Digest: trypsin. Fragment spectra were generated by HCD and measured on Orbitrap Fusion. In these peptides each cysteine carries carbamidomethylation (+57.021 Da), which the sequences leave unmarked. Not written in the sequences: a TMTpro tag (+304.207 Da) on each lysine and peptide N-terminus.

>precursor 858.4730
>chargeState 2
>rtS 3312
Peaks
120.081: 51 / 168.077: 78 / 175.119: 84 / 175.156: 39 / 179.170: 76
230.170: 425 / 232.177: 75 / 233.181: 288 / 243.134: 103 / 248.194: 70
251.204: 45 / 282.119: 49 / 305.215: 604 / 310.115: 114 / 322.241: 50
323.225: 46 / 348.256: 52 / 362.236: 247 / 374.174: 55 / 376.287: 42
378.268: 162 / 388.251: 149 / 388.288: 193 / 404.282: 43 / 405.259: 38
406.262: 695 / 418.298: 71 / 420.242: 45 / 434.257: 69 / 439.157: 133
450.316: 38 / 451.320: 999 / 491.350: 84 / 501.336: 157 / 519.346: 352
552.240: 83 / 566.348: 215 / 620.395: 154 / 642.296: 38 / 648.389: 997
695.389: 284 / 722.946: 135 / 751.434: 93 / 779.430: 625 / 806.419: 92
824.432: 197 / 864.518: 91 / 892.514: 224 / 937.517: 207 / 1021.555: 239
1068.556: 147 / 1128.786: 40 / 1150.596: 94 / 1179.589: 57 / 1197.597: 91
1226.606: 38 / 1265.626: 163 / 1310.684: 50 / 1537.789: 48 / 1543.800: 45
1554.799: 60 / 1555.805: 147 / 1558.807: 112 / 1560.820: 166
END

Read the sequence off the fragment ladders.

For the precursor at m/z 858.4730 in charge state 2+, the neutral mass is 1714.931 Da.

Beginning at water plus a proton (19.018), read the y ions from the C-terminus:
y1 451.320: +432.302 = K(+304.21)
y2 566.348: +115.028 = D
y3 695.389: +129.041 = E
y4 824.432: +129.043 = E
y5 937.517: +113.085 = L/I
y6 1068.556: +131.039 = M
y7 1197.597: +129.041 = E
y8 1310.684: +113.087 = L/I
Going from the last y ion to the whole peptide (MH+): 405.25 = T with the terminal +304.21

The b series is read from the N-terminus and starts from a proton (1.007):
b1 406.262: +405.255 = T with the terminal +304.21
b2 519.346: +113.084 = L/I
b3 648.389: +129.043 = E
b4 779.430: +131.041 = M
b5 892.514: +113.084 = L/I
b6 1021.555: +129.041 = E
b7 1150.596: +129.041 = E
b8 1265.626: +115.030 = D
MH+ - H2O - last b ion: 432.30 = K(+304.21)

matched_peptide = TLEMLEEDK; calculated_mass = 1714.931 Da. Caveat: nothing in these steps tells L from I.

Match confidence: 0.99
What each peak is: internal-LE at 243.134; whole tag at 305.215; internal-LEM at 374.174; a1 at 378.268; b1 at 406.262; y1 at 451.320; a2 at 491.350; b2-H2O at 501.336; b2 at 519.346; y2 at 566.348; a3 at 620.395; b3 at 648.389; y3 at 695.389; a4 at 751.434; b4 at 779.430; y4-H2O at 806.419; y4 at 824.432; a5 at 864.518; b5 at 892.514; y5 at 937.517; b6 at 1021.555; y6 at 1068.556; b7 at 1150.596; y7-H2O at 1179.589; y7 at 1197.597; b8 at 1265.626; y8 at 1310.684